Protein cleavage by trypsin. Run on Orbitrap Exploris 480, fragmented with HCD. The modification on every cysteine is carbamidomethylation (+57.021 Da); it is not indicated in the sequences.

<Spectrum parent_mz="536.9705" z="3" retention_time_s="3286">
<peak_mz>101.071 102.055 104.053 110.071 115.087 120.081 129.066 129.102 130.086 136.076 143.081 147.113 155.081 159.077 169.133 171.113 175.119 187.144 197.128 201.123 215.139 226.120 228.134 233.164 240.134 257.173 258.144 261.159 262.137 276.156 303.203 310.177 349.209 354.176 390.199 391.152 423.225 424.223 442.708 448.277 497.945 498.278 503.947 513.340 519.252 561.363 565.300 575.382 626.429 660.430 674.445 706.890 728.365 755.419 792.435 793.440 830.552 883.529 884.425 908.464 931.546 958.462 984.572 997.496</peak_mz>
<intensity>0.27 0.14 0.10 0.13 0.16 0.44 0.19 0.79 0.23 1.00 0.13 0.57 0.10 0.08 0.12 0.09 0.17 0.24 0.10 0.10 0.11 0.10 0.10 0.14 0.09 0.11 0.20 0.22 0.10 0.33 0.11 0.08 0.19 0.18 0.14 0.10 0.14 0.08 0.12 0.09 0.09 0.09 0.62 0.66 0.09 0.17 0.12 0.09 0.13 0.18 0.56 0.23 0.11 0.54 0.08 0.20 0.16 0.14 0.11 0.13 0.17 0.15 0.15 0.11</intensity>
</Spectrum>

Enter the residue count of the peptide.
Peptide length = 16 residues.

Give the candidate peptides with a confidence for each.
VPGDKQTGAEIPLGVK
Certainty: 0.99

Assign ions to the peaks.
129.102,y1-H2O
513.340,y5
503.947,y15^3
147.113,y1
755.419,y15^2
101.071,immonium Q
706.890,y14^2
130.086,y1-NH3
984.572,y10
102.055,immonium E
883.529,y9
626.429,y6
169.133,a2
257.173,y5^2
303.203,y3
197.128,b2
240.134,b5-H2O^2